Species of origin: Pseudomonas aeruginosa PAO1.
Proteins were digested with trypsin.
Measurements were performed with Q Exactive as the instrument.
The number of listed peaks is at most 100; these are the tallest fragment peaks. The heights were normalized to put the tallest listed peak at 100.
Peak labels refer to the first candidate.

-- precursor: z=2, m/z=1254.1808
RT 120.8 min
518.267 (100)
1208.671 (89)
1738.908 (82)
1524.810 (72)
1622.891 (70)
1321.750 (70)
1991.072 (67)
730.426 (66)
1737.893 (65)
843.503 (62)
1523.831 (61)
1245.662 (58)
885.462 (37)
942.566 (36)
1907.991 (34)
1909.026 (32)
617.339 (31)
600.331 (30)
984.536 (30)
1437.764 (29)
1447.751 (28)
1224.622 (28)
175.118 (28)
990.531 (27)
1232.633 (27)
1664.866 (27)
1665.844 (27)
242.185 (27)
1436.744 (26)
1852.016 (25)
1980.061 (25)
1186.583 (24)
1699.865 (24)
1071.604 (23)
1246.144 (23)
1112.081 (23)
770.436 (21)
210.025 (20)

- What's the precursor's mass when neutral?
  2506.347 Da, i.e. (m/z − 1.00728) × 2.

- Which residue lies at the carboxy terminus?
  Residue: arginine (R).

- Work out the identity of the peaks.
  175.118: y1; 518.267: y5; 617.339: y6; 730.426: y7; 843.503: y8; 942.566: y9; 1071.604: y10; 1208.671: y11; 1321.750: y12; 1523.831: y14; 1622.891: y15; 1737.893: y16; 1907.991: y18; 600.331: b6; 770.436: b8; 885.462: b9; 984.536: b10; 1186.583: b12; 1436.744: b14; 1664.866: b16; 1245.662: precursor-NH3++; 242.185: int. LK; 1738.908: y16 iso1

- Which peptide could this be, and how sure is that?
  TALKDAGLDVSDIHEVILVGGQTR [0.99]